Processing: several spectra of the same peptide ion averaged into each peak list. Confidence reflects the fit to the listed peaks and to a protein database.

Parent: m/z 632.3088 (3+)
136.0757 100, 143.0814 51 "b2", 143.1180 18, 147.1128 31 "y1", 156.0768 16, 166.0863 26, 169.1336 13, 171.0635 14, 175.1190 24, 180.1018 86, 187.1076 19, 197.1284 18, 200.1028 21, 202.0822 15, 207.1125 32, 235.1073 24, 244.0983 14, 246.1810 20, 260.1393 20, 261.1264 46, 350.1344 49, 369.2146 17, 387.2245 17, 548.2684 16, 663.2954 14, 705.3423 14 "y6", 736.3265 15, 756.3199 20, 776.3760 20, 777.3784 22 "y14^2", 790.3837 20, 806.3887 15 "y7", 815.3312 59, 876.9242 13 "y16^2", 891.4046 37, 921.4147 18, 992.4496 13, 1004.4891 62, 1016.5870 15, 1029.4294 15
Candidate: AAAQLQQGLADTSDENLK with a sodium ion in place of a proton (+21.982 Da) (unlocalised) - fairly high, 90%
Protein: Ancillary SecYEG translocon subunit (yfgM, P76576) | Protein positions: 107-124 | Species: Escherichia coli

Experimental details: Origin (species): Escherichia coli. Fragment ions were generated by HCD.